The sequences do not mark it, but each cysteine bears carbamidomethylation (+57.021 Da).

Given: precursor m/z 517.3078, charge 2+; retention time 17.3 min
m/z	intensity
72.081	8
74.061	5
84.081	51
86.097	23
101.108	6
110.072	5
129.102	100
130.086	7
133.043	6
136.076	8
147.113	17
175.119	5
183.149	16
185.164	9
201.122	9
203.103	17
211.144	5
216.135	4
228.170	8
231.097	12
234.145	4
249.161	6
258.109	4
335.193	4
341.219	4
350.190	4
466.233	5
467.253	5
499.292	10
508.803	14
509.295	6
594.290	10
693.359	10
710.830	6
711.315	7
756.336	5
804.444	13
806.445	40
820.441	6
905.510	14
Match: KVLVQMTSK (prob. 99%)
Modified residues: none; Formula: C45H84N12O13S; Calculated monoisotopic mass: 1032.6002 Da; Intensity explained: 65%; Protein's organism: Psylliodes chrysocephalus; Measured neutral mass: 1032.601 Da; Residues the ladder does not order: none
Ion assignments: 72.08 -> V immonium, 74.06 -> T immonium, 84.08 -> K-17 immonium, 86.10 -> L/I immonium, 101.11 -> a1, 129.10 -> y1-18, 130.09 -> y1-17, 147.11 -> y1, 211.14 -> b2-17, 216.14 -> y2-18, 228.17 -> b2, 234.15 -> y2, 335.19 -> y3, 341.22 -> int LVQ, 466.23 -> y4, 594.29 -> y5, 693.36 -> y6, 806.45 -> y7, 905.51 -> y8

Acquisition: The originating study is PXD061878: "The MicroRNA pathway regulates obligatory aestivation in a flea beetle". The specimen is from Psylliodes chrysocephalus. Experimental condition: material: whole body, adult females (pool of 4). enzyme=trypsin. Mass spectrometer: Q Exactive. Fragmentation method: HCD.